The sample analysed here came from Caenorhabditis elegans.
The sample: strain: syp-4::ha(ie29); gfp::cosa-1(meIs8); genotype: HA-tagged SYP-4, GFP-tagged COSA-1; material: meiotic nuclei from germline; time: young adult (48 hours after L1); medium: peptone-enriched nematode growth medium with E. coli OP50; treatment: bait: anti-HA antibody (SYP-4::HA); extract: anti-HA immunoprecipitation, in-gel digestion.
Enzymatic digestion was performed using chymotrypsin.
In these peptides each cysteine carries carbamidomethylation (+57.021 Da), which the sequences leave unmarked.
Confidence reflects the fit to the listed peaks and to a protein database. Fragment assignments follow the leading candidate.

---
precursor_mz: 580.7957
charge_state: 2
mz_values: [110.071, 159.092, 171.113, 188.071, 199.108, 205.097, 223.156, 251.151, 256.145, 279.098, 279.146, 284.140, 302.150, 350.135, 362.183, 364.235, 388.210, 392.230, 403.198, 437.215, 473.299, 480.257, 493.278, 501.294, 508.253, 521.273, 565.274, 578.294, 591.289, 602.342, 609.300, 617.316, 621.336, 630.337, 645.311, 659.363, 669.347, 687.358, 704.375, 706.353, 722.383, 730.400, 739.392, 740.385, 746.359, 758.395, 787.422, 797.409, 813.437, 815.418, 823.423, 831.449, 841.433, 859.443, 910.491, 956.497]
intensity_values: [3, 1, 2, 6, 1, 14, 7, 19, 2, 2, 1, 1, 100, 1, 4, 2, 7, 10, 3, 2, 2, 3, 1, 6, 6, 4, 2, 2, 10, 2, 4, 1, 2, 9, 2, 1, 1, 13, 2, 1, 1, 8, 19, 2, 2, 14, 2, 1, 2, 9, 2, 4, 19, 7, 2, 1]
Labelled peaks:
H immonium	110.071
W immonium	159.092
internal TP-CO	171.113
internal TP	199.108
y(1)	205.097
a(2)	223.156
b(2)	251.151
y(2)-H2O	284.140
y(2)	302.150
internal LHL	364.235
b(3)	388.210
y(3)	403.198
internal HLEG	437.215
a(4)	473.299
internal LHLE	493.278
b(4)	501.294
a(5)	602.342
b(5)	630.337
a(6)	659.363
b(6)-H2O	669.347
b(6)	687.358
a(7)	730.400
b(7)-H2O	740.385
b(7)	758.395
a(8)	831.449
b(8)-H2O	841.433
b(8)	859.443
b(9)	956.497
Peptide matches:
1) HLHLEGATPW: 0.99
Mods: none
Elemental formula: C54H77N15O14
Precursor mass error: -0.5 ppm
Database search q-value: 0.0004
Taxon: Caenorhabditis elegans
Precursor neutral mass: 1159.577 Da
Termini: one end was not made by the enzyme